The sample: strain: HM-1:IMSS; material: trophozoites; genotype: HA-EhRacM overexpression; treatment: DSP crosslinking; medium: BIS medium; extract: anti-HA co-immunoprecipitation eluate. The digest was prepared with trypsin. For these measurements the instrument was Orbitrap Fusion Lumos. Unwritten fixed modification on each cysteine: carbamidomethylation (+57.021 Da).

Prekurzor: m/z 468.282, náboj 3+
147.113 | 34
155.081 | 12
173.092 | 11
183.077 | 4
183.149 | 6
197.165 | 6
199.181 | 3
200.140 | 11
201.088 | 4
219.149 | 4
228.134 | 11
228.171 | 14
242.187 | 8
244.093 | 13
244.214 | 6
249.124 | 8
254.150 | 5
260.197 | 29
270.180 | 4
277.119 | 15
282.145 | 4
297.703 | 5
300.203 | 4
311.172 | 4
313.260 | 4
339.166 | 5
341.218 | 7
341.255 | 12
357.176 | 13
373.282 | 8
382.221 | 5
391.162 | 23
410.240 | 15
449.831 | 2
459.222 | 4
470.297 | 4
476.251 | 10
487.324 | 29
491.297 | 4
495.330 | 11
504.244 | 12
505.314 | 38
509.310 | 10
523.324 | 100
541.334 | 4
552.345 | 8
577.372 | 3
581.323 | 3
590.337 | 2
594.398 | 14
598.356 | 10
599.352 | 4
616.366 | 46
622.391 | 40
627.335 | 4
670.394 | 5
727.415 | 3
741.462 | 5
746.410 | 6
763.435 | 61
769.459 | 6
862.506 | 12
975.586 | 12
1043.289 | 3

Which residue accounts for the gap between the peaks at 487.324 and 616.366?
Delta = 129.042; match: glutamate (E) (residue mass 129.043).

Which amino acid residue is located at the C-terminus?
Lysine (K).

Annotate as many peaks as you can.
m/z 147.113: y1
m/z 260.197: y2
m/z 373.282: y3
m/z 487.324: y4
m/z 616.366: y5
m/z 763.435: y6
m/z 382.221: y6++
m/z 862.506: y7
m/z 975.586: y8
m/z 552.345: y9++
m/z 201.088: b2
m/z 541.334: b5
m/z 242.187: y2-H2O
m/z 470.297: y4-NH3
m/z 598.356: y5-H2O
m/z 746.410: y6-NH3
m/z 183.077: b2-H2O
m/z 282.145: b3-H2O
m/z 410.240: b4-H2O
m/z 523.324: b5-H2O
m/z 622.391: b6-H2O
m/z 769.459: b7-H2O
m/z 173.092: a2
m/z 200.140: int. NL-CO
m/z 228.134: int. NL
m/z 228.171: int. VK
m/z 244.093: int. EN
m/z 249.124: int. FE-CO
m/z 277.119: int. FE
m/z 339.166: int. ENL-H2O
m/z 341.218: int. NLL
m/z 341.255: int. VKL
m/z 357.176: int. ENL
m/z 391.162: int. FEN
m/z 504.244: int. FENL

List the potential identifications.
EAVKLVFENLLK (0.99)

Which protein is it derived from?
Aldehyde-alcohol dehydrogenase 2 (ADH2, Q24803), residues 687 to 698; it is shared, with other genes numbering 2.

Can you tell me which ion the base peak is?
m/z 523.324 is b5-H2O: the first 5 residues (EAVKL), charge 1+ after loss of water.

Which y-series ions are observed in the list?
y1, y2, y3, y4, y5, y6, y7, y8 and y9.

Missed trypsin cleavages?
Missed after K4; count 1.